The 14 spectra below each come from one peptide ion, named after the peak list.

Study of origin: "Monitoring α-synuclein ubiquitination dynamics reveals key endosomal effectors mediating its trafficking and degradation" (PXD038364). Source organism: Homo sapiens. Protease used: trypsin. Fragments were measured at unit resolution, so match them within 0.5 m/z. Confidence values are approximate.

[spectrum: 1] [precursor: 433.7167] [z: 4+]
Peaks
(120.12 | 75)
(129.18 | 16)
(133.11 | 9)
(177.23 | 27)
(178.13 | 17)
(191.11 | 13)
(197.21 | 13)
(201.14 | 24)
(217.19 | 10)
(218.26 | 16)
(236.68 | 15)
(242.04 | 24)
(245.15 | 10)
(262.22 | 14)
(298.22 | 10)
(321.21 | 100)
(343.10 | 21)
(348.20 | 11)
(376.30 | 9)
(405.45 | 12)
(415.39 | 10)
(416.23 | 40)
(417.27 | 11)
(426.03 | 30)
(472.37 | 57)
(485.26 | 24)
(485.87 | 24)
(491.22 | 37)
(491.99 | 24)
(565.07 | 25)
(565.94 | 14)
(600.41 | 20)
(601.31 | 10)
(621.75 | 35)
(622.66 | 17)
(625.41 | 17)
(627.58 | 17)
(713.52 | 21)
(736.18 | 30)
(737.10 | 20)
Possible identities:
  GGFC[+125.0477]NFMHLKPISR 0.90
Source protein: Splicing factor U2AF 35 kDa subunit (U2AF1, Q01081)
Species: Homo sapiens
Neutral mass: 1730.838 Da
Matched peaks: 472.37 is y4, 600.41 is y5 +K, 713.52 is y6 +L, 426.03 is y7^2 +H, 565.07 is y9^2 +FM, 621.75 is y10^2 +N, 245.15 is y2-NH3 or b3-NH3, 262.22 is y2 or b3, 736.18 is y11^2 or b12^2, 120.12 is Imm-F, 601.31 is y5 iso1

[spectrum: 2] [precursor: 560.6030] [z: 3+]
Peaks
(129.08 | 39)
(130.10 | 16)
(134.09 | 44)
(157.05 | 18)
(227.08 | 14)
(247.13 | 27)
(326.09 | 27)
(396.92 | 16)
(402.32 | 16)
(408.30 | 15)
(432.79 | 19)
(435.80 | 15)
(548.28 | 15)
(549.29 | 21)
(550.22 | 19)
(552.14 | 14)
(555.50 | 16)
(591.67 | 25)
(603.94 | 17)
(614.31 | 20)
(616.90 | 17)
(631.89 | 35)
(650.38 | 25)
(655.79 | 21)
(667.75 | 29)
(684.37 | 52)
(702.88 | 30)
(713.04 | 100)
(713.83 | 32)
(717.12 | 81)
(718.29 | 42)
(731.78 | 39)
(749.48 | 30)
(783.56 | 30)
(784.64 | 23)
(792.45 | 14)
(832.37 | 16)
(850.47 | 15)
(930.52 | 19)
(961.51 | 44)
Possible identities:
  GVVPDNHPYC[+125.0477]VGAAR 0.90
Source protein: 2-hydroxyacyl-CoA lyase 1 (HACL1, Q9UJ83)
Species: Homo sapiens
Neutral mass: 1678.787 Da
Matched peaks: 432.79 is y7^2, 961.51 is y8 +P, 713.04 is y12^2, 157.05 is b2 +GV, 129.08 is a2

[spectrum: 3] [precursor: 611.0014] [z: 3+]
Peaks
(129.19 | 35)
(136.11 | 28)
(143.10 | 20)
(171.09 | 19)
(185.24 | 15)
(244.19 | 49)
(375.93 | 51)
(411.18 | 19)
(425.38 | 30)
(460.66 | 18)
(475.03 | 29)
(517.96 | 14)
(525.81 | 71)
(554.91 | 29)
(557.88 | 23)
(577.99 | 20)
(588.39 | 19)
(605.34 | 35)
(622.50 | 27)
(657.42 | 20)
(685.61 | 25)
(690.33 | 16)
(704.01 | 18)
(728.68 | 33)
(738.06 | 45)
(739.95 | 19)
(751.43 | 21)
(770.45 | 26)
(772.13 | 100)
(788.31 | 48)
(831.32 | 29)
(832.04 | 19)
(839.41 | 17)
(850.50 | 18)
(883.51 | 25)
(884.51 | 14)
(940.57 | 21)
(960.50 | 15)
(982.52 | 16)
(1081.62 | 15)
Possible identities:
  KIQDHQVVINC[+125.0477]AIPK 0.90
Source protein: Protein enabled homolog (ENAH, Q8N8S7)
Species: Homo sapiens
Neutral mass: 1829.982 Da
Matched peaks: 244.19 is y2 +PK, 770.45 is y6, 883.51 is y7 +I, 982.52 is y8 +V, 1081.62 is y9 +V, 622.50 is b5, 375.93 is b6^2 +Q, 425.38 is b7^2 +V, 475.03 is b8^2 +V, 588.39 is b10^2 +IN, 738.06 is b12^2 +C[+125.0477]A, 129.19 is y1-H2O, 884.51 is y7 iso1

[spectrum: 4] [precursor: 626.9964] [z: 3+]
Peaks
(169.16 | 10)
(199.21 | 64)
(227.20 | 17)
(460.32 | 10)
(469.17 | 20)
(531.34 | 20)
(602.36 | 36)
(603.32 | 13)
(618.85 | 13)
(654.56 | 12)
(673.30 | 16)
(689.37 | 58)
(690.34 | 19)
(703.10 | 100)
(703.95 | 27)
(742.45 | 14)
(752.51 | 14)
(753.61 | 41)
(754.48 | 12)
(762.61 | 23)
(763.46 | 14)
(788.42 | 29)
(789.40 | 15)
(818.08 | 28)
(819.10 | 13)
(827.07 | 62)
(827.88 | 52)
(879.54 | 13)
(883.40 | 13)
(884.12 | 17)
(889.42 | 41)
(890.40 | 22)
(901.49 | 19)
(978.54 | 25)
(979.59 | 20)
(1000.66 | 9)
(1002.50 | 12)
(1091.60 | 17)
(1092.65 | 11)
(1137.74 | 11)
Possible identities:
  LIEGLSHEVIVSAAC[+125.0477]GR 0.90
Source protein: Protein RCC2 (RCC2, Q9P258)
Species: Homo sapiens
Neutral mass: 1877.967 Da
Matched peaks: 460.32 is y3 +C[+125.0477]GR, 531.34 is y4 +A, 602.36 is y5 +A, 689.37 is y6 +S, 788.42 is y7 +V, 901.49 is y8 +I, 1000.66 is y9 +V, 762.61 is y14^2, 827.07 is y15^2 +E, 883.40 is y16^2 +I, 227.20 is b2 +LI, 879.54 is b8, 978.54 is b9 +V, 1091.60 is b10 +I, 753.61 is y14-H2O^2, 818.08 is y15-H2O^2, 199.21 is a2, 603.32 is y5 iso1, 690.34 is y6 iso1, 789.40 is y7 iso1, 1092.65 is b10 iso1

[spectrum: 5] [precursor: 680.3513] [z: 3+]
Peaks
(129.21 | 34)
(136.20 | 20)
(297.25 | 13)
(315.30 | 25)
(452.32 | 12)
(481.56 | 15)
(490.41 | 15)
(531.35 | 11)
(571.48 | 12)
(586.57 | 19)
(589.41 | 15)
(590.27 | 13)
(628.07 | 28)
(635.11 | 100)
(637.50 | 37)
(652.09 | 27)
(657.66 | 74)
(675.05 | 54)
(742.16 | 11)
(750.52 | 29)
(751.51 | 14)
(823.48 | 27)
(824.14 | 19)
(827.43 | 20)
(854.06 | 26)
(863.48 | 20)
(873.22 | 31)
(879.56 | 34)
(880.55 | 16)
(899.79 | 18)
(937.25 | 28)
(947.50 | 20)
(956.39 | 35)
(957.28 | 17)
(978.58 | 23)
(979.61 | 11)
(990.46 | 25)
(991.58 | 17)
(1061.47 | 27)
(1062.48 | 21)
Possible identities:
  KLENC[+125.0477]NYAVELGKHPAK 0.90
Source protein: Plastin-3 (PLS3, P13797)
Species: Homo sapiens
Neutral mass: 2038.032 Da
Matched peaks: 315.30 is y3 +PAK, 452.32 is y4 +H, 637.50 is y6 +GK, 750.52 is y7 +L, 879.56 is y8 +E, 978.58 is y9 +V, 899.79 is y15^2, 956.39 is y16^2 +L, 827.43 is b6, 990.46 is b7 +Y, 1061.47 is b8 +A, 531.35 is b8^2, 129.21 is y1-H2O, 297.25 is y3-H2O, 854.06 is b14-H2O^2, 136.20 is Imm-Y, 751.51 is y7 iso1, 880.55 is y8 iso1, 979.61 is y9 iso1, 991.58 is b7 iso1, 1062.48 is b8 iso1

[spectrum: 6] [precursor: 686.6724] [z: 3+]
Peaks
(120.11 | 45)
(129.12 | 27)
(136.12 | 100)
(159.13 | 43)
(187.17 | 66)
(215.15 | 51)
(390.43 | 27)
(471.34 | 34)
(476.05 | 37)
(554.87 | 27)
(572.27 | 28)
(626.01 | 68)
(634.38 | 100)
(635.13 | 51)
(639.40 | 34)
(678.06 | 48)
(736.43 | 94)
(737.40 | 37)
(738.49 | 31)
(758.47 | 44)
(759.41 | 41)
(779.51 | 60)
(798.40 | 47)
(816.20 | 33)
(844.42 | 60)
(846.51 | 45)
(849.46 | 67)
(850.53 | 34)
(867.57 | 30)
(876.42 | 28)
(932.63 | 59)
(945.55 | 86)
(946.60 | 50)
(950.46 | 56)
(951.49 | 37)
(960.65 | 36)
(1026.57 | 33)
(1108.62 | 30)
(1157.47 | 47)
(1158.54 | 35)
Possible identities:
  RGFC[+125.0477]FITYTDEEPVKK 0.90
Source protein: Heterogeneous nuclear ribonucleoprotein D-like (HNRNPDL, O14979)
Species: Homo sapiens
Neutral mass: 2056.995 Da
Matched peaks: 471.34 is y4, 844.42 is y7 +DEE, 945.55 is y8 +T, 1108.62 is y9 +Y, 554.87 is y9^2, 736.43 is b5, 950.46 is b7 +IT, 476.05 is b7^2, 572.27 is b4-NH3, 129.12 is a1 or y1-H2O, 849.46 is b6 or y13^2, 120.11 is Imm-F, 136.12 is Imm-Y, 737.40 is b5 iso1, 946.60 is y8 iso1

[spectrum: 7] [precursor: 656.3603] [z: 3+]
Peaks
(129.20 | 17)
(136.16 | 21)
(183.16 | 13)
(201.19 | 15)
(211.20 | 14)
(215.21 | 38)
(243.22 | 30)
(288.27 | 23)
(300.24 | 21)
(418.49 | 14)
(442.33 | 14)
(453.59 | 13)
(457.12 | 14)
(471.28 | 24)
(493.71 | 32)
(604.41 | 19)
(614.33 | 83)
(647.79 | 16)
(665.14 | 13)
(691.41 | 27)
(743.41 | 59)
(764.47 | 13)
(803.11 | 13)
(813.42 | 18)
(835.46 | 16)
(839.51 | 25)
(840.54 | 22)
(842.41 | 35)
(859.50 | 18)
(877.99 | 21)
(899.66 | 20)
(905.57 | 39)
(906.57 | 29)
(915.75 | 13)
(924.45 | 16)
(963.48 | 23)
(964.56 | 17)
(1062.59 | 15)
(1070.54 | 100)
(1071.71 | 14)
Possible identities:
  HIVVSC[+125.0477]AAGVTISSIEKK 0.90
Source protein: Pyrroline-5-carboxylate reductase 1, mitochondrial (PYCR1, P32322)
Species: Homo sapiens
Neutral mass: 1966.059 Da
Matched peaks: 604.41 is y5, 691.41 is y6 +S, 905.57 is y8 +TI, 915.75 is y17^2, 764.47 is b6, 835.46 is b7 +A, 418.49 is b7^2, 963.48 is b9 +AG, 1062.59 is b10 +V, 453.59 is y8^2 or b8^2, 964.56 is b9 iso1

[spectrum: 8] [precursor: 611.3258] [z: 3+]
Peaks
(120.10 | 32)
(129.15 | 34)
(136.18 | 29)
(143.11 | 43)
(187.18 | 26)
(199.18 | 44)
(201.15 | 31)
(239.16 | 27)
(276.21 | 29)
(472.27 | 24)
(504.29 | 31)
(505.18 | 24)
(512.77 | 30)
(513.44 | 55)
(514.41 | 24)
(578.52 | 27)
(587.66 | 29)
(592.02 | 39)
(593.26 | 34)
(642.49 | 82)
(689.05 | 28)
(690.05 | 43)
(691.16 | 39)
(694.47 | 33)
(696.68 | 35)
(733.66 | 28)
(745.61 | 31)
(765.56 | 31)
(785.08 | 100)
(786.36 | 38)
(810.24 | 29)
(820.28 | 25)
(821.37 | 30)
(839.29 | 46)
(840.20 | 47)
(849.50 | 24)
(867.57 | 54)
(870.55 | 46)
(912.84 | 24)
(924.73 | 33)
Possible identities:
  VDKITEYLC[+125.0477]EPLRK 0.90
Neutral mass: 1830.956 Da
Matched peaks: 513.44 is y4, 642.49 is y5 +E, 870.55 is y6 +C[+125.0477], 689.05 is y10^2, 745.61 is y11^2 +I, 578.52 is y13^3 +DK, 849.50 is b7, 765.56 is b12^2, 129.15 is y1-H2O, 187.18 is a2, 136.18 is Imm-Y, 514.41 is y4 iso1

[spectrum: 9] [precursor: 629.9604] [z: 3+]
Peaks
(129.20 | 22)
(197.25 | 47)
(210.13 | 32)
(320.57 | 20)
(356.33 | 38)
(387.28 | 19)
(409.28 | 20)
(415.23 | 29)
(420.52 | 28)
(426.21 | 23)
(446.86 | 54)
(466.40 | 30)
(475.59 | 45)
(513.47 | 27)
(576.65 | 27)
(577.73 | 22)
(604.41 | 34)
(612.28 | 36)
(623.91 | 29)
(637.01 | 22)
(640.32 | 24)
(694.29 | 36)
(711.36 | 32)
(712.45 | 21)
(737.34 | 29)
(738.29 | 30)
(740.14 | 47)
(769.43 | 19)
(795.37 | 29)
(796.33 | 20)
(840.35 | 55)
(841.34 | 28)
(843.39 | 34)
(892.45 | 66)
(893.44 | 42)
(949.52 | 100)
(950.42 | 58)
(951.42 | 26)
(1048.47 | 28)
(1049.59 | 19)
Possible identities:
  PSETPQAEVGPTGC[+125.0477]PHR 0.90
Source protein: Cystathionine beta-synthase (CBS, P35520)
Species: Homo sapiens
Neutral mass: 1886.859 Da
Matched peaks: 409.28 is y3 +PHR, 694.29 is y5 +GC[+125.0477], 795.37 is y6 +T, 892.45 is y7 +P, 446.86 is y7^2, 949.52 is y8 +G, 475.59 is y8^2, 1048.47 is y9 +V, 737.34 is y13^2, 415.23 is b4, 640.32 is b6 +PQ, 711.36 is b7 +A, 356.33 is b7^2, 840.35 is b8 +E, 420.52 is b8^2, 740.14 is b14^2, 466.40 is y8-H2O^2, 612.28 is a6, 387.28 is a4 or y10-H2O^3, 841.34 is b8 iso1, 893.44 is y7 iso1, 950.42 is y8 iso1, 1049.59 is y9 iso1

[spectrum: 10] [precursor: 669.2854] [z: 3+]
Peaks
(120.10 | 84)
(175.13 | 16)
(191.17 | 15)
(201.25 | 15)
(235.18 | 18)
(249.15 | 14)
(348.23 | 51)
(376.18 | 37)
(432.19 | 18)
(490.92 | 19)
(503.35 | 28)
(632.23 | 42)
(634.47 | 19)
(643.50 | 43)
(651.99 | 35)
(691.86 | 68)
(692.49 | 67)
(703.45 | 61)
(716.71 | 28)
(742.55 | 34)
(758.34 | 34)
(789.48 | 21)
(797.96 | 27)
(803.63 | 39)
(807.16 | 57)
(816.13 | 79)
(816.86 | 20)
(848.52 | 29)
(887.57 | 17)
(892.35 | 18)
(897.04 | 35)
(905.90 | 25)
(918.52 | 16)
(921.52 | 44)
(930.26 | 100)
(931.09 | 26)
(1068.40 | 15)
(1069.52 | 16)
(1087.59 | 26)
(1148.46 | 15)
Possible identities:
  FC[+125.0477]FTPHTEEGC[+125.0477]LSER 0.90
Source protein: Fatty acid synthase (FASN, P49327)
Species: Homo sapiens
Neutral mass: 2004.834 Da
Matched peaks: 175.13 is y1 +R, 789.48 is y6, 918.52 is y7 +E, 1148.46 is y9 +TE, 643.50 is y10^2 +H, 691.86 is y11^2 +P, 742.55 is y12^2 +T, 816.13 is y13^2 +F, 930.26 is y14^2 +C[+125.0477], 376.18 is b2 +FC[+125.0477], 634.47 is y10-H2O^2, 348.23 is a2, 120.10 is Imm-F

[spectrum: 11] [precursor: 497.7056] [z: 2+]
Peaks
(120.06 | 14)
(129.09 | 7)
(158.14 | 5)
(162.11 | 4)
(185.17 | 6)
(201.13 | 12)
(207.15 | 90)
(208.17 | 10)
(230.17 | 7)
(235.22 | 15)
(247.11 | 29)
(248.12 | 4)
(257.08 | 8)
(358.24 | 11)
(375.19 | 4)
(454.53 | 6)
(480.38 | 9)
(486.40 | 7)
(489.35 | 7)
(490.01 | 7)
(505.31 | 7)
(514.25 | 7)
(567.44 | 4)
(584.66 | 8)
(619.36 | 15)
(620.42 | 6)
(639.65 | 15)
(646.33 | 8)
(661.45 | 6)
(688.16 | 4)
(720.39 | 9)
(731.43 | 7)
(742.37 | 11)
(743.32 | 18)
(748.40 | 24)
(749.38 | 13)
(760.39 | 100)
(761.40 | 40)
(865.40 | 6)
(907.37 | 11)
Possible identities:
  SFNRNEC[+125.0477] 0.90
Neutral mass: 993.397 Da
Matched peaks: 247.11 is y1 +C[+125.0477], 646.33 is y4 +RNE, 760.39 is y5 +N, 907.37 is y6 +F, 235.22 is b2 +SF, 505.31 is b4 +NR, 619.36 is b5 +N, 748.40 is b6 +E, 358.24 is y2-H2O, 742.37 is y5-H2O, 743.32 is y5-NH3, 731.43 is b6-NH3, 207.15 is a2, 720.39 is a6, 120.06 is Imm-F, 620.42 is b5 iso1, 749.38 is b6 iso1, 761.40 is y5 iso1

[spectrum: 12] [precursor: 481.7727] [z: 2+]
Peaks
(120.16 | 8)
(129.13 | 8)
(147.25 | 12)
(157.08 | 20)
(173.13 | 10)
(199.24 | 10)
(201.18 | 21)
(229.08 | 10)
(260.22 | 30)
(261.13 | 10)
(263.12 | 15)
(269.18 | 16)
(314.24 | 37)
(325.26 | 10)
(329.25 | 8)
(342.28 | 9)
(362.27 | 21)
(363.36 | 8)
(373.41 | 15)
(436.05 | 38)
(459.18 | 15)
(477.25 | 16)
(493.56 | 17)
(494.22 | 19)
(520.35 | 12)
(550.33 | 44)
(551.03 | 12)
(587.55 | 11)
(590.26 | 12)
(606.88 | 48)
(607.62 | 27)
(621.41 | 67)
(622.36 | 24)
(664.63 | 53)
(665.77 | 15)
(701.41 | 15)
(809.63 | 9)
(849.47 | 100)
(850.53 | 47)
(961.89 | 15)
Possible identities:
  LC[+125.0477]TFILK 0.90
Source protein: Eukaryotic translation initiation factor 5 (EIF5, P55010)
Species: Homo sapiens
Neutral mass: 961.531 Da
Matched peaks: 147.25 is y1 +K, 260.22 is y2 +L, 373.41 is y3 +I, 520.35 is y4 +F, 621.41 is y5 +T, 849.47 is y6 +C[+125.0477], 342.28 is b2 +LC[+125.0477], 590.26 is b4 +TF, 129.13 is y1-H2O, 314.24 is a2, 120.16 is Imm-F, 622.36 is y5 iso1, 850.53 is y6 iso1

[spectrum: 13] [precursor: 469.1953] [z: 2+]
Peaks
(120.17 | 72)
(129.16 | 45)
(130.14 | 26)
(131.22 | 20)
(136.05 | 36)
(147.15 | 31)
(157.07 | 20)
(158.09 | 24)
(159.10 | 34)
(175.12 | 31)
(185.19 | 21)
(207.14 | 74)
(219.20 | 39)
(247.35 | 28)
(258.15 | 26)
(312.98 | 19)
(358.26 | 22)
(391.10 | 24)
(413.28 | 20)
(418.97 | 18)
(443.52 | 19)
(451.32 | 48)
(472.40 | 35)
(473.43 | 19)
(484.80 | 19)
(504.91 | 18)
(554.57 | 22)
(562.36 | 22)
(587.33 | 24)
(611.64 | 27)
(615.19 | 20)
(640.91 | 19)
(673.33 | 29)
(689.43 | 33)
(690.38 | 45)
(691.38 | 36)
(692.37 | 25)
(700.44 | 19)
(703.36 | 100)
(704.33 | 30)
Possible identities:
  SFNRGEC[+125.0477] 0.90
Neutral mass: 936.376 Da
Matched peaks: 247.35 is y1 +C[+125.0477], 703.36 is y5, 562.36 is b5, 358.26 is y2-H2O, 673.33 is b6-H2O, 207.14 is a2, 120.17 is Imm-F, 704.33 is y5 iso1

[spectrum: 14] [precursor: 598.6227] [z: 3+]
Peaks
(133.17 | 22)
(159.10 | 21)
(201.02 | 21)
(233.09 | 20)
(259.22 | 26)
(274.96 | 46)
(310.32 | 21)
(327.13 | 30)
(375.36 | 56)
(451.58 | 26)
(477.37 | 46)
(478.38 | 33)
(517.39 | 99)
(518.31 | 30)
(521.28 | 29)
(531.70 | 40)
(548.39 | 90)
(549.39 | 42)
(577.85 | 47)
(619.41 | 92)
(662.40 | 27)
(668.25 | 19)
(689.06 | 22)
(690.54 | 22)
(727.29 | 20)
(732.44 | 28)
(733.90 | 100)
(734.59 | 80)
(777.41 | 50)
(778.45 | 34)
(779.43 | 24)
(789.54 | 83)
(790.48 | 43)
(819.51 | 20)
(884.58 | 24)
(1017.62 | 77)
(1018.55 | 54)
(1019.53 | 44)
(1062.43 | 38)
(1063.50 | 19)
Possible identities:
  HHNQPYC[+125.0477]GIAPYIR 0.90
Source protein: U1 small nuclear ribonucleoprotein 70 kDa (SNRNP70, P08621)
Species: Homo sapiens
Neutral mass: 1792.846 Da
Matched peaks: 548.39 is y4, 274.96 is y4^2, 619.41 is y5 +A, 310.32 is y5^2, 732.44 is y6 +I, 789.54 is y7 +G, 1017.62 is y8 +C[+125.0477], 517.39 is b4, 259.22 is b4^2, 777.41 is b6 +PY, 1062.43 is b8 +C[+125.0477]G, 531.70 is b8^2, 518.31 is b4 iso1, 549.39 is y4 iso1, 790.48 is y7 iso1, 1018.55 is y8 iso1, 1063.50 is b8 iso1